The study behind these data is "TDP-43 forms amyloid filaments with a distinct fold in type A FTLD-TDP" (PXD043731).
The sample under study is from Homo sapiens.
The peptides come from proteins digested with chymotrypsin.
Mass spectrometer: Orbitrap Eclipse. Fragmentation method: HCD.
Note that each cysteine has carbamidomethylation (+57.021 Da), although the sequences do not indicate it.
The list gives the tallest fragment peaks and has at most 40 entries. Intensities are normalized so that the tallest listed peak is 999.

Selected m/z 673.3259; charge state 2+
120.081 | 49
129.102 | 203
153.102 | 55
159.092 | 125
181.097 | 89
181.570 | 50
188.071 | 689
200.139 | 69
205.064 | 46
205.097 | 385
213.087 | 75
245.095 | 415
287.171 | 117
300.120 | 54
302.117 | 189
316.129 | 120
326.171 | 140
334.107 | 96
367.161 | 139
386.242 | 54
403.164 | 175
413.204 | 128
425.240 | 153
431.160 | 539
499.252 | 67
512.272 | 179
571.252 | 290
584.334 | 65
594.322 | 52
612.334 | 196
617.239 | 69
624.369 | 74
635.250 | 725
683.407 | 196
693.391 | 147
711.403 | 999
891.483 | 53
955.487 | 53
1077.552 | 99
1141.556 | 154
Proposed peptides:
1. KASPDLVPM(+15.99)GEW, 99%
Calculated mass: 1344.6384 Da | Intensity explained: 75% | Cleavages seen: 7 of 11 | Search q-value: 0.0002 | Protein: AP-2 complex subunit alpha-1 (AP2A1, O95782) | Neutral mass: 1344.637 Da | Stretches of unproven order: K1-A2, P4-D5, P8-M9, G10-E11
Marked peaks: 711.403 = b7 | 635.250 = y5 | 431.160 = int PM(+15.99)GE | 245.095 = int PM(+15.99) | 205.097 = y1 | 571.252 = y5-64 | 683.407 = a7 | 612.334 = b6 | 302.117 = int PM(+15.99)G | 1141.556 = b11 | 425.240 = int PDLV | 693.391 = b7-18 | 326.171 = int PDL | 413.204 = int SPDL | 159.092 = immonium W | 316.129 = y2-18 | 287.171 = b3 | 1077.552 = b11-64 | 334.107 = int M(+15.99)GE | 213.087 = int PD | 617.239 = y5-18 | 200.139 = b2 | 499.252 = b5 | 300.120 = int SPD | 955.487 = b9 | 594.322 = b6-18 | 205.064 = int M(+15.99)G